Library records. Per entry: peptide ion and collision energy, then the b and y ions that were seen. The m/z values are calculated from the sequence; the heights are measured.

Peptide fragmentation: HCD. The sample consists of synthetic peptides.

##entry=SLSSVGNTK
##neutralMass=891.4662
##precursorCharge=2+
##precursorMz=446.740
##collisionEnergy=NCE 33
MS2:
m/z 147.113 (I=320) y1+
m/z 201.123 (I=450) b2+
m/z 248.160 (I=160) y2+
m/z 288.155 (I=30) b3+
m/z 362.203 (I=100) y3+
m/z 419.225 (I=420) y4+
m/z 518.293 (I=230) y5+
m/z 605.325 (I=240) y6+
m/z 692.357 (I=1000) y7+
m/z 805.441 (I=20) y8+

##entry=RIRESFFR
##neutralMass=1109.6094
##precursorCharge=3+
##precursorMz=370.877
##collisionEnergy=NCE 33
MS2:
m/z 175.119 (I=1000) y1+
m/z 213.650 (I=100) b3++
m/z 270.192 (I=114) b2+
m/z 278.172 (I=129) b4++
m/z 321.688 (I=100) b5++
m/z 322.187 (I=329) y2+
m/z 343.169 (I=114) y5++
m/z 395.222 (I=114) b6++
m/z 421.219 (I=71) y6++
m/z 468.756 (I=71) b7++
m/z 469.256 (I=314) y3+
m/z 477.761 (I=371) y7++
m/z 555.336 (I=29) b4+
m/z 556.288 (I=243) y4+
m/z 685.330 (I=129) y5+

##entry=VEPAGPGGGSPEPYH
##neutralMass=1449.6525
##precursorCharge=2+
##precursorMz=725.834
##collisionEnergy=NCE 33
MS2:
m/z 156.077 (I=710) y1+
m/z 229.118 (I=290) b2+
m/z 319.140 (I=80) y2+
m/z 326.171 (I=50) b3+
m/z 397.208 (I=20) b4+
m/z 416.193 (I=530) y3+
m/z 454.230 (I=70) b5+
m/z 499.222 (I=370) y10++
m/z 527.733 (I=320) y11++
m/z 545.235 (I=20) y4+
m/z 563.252 (I=100) y12++
m/z 611.778 (I=1000) y13++
m/z 642.288 (I=260) y5+
m/z 676.299 (I=10) y14++
m/z 729.320 (I=60) y6+
m/z 786.342 (I=70) y7+
m/z 843.363 (I=100) y8+
m/z 900.385 (I=140) y9+
m/z 997.437 (I=270) y10+
m/z 1054.459 (I=280) y11+
m/z 1125.496 (I=110) y12+
m/z 1222.549 (I=150) y13+

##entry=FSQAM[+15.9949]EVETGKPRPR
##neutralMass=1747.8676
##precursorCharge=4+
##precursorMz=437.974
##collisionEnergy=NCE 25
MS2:
m/z 235.108 (I=60) b2+
m/z 271.168 (I=10) y7+++
m/z 347.205 (I=20) y9+++
m/z 355.725 (I=60) y6++
m/z 363.166 (I=20) b3+
m/z 406.248 (I=290) y7++
m/z 434.203 (I=90) b4+
m/z 439.231 (I=30) y11+++
m/z 462.910 (I=60) y12+++
m/z 470.770 (I=1000) y8++
m/z 505.596 (I=40) y13+++
m/z 520.304 (I=210) y9++
m/z 525.326 (I=30) y4+
m/z 534.607 (I=140) y14+++
m/z 581.239 (I=50) b5+
m/z 584.825 (I=240) y10++
m/z 658.343 (I=50) y11++
m/z 693.862 (I=160) y12++
m/z 710.281 (I=140) b6+

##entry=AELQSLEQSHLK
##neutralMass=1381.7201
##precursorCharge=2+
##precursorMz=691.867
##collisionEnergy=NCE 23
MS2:
m/z 147.113 (I=120) y1+
m/z 201.087 (I=420) b2+
m/z 260.197 (I=110) y2+
m/z 314.171 (I=230) b3+
m/z 371.198 (I=30) y6++
m/z 397.256 (I=60) y3+
m/z 442.230 (I=170) b4+
m/z 484.288 (I=140) y4+
m/z 529.262 (I=90) b5+
m/z 535.285 (I=280) y9++
m/z 591.828 (I=1000) y10++
m/z 612.346 (I=170) y5+
m/z 642.346 (I=120) b6+
m/z 741.389 (I=410) y6+
m/z 771.388 (I=50) b7+
m/z 854.473 (I=270) y7+
m/z 899.447 (I=50) b8+
m/z 941.505 (I=920) y8+
m/z 986.479 (I=50) b9+
m/z 1069.564 (I=310) y9+
m/z 1123.538 (I=40) b10+
m/z 1182.648 (I=130) y10+
m/z 1236.622 (I=110) b11+

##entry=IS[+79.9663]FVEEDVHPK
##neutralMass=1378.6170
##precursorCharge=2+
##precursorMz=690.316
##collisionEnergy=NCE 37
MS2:
m/z 147.113 (I=130) y1+
m/z 244.166 (I=980) y2+
m/z 281.090 (I=80) b2+
m/z 381.224 (I=530) y3+
m/z 480.293 (I=410) y4+
m/z 595.320 (I=270) y5+
m/z 724.362 (I=430) y6+
m/z 853.405 (I=1000) y7+
m/z 952.473 (I=400) y8+
m/z 1099.542 (I=90) y9+